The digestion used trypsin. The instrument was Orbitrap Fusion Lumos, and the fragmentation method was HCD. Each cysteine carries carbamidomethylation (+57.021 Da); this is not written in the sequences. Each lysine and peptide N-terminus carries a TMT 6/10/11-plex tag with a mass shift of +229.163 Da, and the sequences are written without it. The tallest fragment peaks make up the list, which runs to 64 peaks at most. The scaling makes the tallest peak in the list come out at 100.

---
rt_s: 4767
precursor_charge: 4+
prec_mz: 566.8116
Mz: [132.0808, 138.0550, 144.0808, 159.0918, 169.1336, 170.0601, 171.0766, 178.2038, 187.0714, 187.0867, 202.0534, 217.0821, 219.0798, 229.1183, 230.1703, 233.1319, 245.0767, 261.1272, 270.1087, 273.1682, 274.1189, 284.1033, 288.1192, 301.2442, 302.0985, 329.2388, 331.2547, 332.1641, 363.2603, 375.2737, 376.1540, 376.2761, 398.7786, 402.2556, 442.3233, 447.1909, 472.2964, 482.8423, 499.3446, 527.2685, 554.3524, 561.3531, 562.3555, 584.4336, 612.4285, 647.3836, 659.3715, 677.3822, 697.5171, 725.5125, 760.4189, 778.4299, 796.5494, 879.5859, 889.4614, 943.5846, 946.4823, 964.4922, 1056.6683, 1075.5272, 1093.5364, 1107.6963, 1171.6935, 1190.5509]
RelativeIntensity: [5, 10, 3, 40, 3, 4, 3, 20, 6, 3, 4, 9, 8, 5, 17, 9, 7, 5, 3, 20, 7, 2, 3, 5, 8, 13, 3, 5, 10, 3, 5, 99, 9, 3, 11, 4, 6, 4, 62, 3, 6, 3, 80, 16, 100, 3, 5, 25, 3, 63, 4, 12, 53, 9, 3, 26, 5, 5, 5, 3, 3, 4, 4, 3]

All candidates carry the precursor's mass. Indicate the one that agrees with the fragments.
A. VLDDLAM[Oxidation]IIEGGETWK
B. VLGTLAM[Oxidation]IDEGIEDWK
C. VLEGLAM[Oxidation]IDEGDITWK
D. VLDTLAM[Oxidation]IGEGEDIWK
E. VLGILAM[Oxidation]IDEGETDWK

Option E, VLGILAM[Oxidation]IDEGETDWK.

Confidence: very high, 99%
Assignments: {"159.0918": "Imm-W", "187.0714": "internal EG", "217.0821": "internal TD", "219.0798": "internal AM[Oxidation]", "229.1183": "internal ID", "230.1703": "whole tag", "233.1319": "internal M[Oxidation]I-CO", "245.0767": "internal DE", "261.1272": "internal M[Oxidation]I", "270.1087": "internal GET-H2O", "273.1682": "y2-NH3²⁺", "288.1192": "internal GET", "301.2442": "a1", "302.0985": "internal DEG", "329.2388": "b1", "332.1641": "internal LAM[Oxidation]", "376.1540": "internal M[Oxidation]ID", "376.2761": "y1", "442.3233": "b2", "447.1909": "internal AM[Oxidation]ID", "499.3446": "b3", "562.3555": "y2", "584.4336": "a4", "612.4285": "b4", "659.3715": "y3-H2O", "677.3822": "y3", "697.5171": "a5", "725.5125": "b5", "760.4189": "y4-H2O", "778.4299": "y4", "796.5494": "b6", "879.5859": "b7-CH4SO", "889.4614": "y5-H2O", "943.5846": "b7", "946.4823": "y6-H2O", "964.4922": "y6", "1056.6683": "b8", "1075.5272": "y7-H2O", "1093.5364": "y7", "1107.6963": "b9-CH4SO", "1171.6935": "b9", "1190.5509": "y8-H2O"}